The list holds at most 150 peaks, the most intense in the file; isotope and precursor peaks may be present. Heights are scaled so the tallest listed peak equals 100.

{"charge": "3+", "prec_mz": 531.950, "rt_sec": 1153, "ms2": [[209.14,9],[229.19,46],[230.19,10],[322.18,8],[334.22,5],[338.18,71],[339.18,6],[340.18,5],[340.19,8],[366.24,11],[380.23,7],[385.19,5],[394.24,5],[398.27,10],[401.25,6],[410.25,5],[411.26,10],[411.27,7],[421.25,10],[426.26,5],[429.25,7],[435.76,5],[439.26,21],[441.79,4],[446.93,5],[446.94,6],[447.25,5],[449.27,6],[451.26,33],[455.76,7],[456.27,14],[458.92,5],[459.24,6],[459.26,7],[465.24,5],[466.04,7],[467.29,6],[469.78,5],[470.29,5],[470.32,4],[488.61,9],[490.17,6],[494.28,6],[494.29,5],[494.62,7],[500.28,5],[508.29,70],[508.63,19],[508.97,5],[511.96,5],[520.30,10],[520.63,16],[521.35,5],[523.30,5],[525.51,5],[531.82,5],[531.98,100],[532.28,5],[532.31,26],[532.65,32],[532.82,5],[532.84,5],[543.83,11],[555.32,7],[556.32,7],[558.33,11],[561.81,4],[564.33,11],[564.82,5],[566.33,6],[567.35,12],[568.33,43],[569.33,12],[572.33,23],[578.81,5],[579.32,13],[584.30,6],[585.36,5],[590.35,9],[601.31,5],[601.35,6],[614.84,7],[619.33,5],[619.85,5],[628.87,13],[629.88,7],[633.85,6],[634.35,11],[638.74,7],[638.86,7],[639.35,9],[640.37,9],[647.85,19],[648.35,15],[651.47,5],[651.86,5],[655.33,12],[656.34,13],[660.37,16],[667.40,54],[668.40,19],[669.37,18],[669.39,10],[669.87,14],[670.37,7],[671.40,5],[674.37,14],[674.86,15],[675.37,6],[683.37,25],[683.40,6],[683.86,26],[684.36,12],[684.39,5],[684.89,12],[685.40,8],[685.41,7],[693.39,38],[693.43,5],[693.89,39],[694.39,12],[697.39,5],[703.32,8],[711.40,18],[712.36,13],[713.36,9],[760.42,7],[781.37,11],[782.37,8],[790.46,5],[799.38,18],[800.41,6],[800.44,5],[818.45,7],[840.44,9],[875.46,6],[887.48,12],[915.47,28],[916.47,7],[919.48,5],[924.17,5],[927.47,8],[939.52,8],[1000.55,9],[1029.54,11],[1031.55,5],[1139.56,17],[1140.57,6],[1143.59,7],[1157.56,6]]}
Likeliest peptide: AHEIGFGSKVTTHPL [secure]
Chemical formula: C72H112N20O21 | Share of listed intensity explained: 33% | Bond coverage: 12 of 14 | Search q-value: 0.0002 | From protein: Parkinson disease protein 7 (PARK7, Q99497) | Species: Homo sapiens | Measured neutral mass: 1592.828 Da | Order not fixed by the main ion series: A1-H2, P14-L15
Assigned peaks: b2 = 209.14, y2 = 229.19, y6^2 = 334.22, b3 = 338.18, y3 = 366.24, y7^2 = 398.27, y8^2 = 441.79, y4-H2O = 449.27, b4 = 451.26, y4 = 467.29, y9^2 = 470.29, b5 = 508.29, y10^2 = 543.83, b11^2 = 564.33, y5 = 568.33, y5 iso1 = 569.33, y11^2 = 572.33, b12^2 = 614.84, y12^2 = 628.87, b6 = 655.33, y6 = 667.40, y6 iso1 = 668.40, b13^2 = 683.37, y13^2 = 693.39, b8 = 799.38, b8 iso1 = 800.41, b9 = 927.47, y9 = 939.52, y11 = 1143.59

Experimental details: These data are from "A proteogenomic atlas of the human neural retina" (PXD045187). The specimen is from Homo sapiens. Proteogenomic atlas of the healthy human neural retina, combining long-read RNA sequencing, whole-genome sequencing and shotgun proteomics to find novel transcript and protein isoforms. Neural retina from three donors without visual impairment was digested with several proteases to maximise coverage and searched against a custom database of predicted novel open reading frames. The sample: material: neural retina; clinical group: healthy (no visual impairment). Proteins were proteolysed with chymotrypsin. The instrument in this experiment was timsTOF Pro 2. The fragment scans are low resolution (about ±0.5 m/z).